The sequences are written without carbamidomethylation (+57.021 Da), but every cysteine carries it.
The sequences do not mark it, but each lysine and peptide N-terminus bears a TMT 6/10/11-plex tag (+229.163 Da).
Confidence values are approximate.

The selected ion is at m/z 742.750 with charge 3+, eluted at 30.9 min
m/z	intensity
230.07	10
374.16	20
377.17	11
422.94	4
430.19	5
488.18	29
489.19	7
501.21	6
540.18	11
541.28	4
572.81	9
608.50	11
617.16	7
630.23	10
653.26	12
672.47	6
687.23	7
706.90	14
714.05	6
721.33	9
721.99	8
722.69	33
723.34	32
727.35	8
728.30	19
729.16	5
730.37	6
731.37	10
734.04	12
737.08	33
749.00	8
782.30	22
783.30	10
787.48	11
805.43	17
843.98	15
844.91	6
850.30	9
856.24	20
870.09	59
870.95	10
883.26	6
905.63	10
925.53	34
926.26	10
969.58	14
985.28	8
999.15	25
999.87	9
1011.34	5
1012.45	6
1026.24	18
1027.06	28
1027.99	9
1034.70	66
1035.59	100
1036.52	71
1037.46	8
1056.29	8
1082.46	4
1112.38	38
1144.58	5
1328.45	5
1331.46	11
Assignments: 377.17 = b1, 488.18 = y4, 489.19 = y4 iso1, 540.18 = b2, 541.28 = b2 iso1, 572.81 = y8^2+, 608.50 = y9^2+, 617.16 = y5, 653.26 = b3, 672.47 = y10^2+, 722.69 = y11^2+, 730.37 = y6, 749.00 = b9^2+, 782.30 = b4, 783.30 = b4 iso1, 787.48 = y12^2+, 805.43 = b10^2+, 843.98 = y13^2+, 870.09 = b11^2+, 883.26 = b5, 905.63 = b12^2+, 925.53 = y14^2+, 969.58 = b13^2+, 1011.34 = b6, 1082.46 = b7, 1144.58 = y8
Best match: FYLETQAGKLEAQNR (prob. 99%)
PTMs: only the fixed ones; Theoretical neutral mass: 2225.2210 Da; Matched intensity: 35%; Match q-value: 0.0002; From protein: Citron Rho-interacting kinase (CIT, O14578); Precursor neutral mass: 2225.228 Da; Order not shown by the fragments: G8-K9, N14-R15

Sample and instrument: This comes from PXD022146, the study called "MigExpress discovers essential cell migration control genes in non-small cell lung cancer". This sample is of Homo sapiens origin. Conditions of this sample: material: cultured cells (cell lysate); medium: RPMI with 10% FBS. Proteins were cut into peptides with trypsin. For these measurements the instrument was Orbitrap Fusion Lumos and fragmentation was done by CID. Low-resolution MS/MS; allow 0.5 m/z on fragment masses.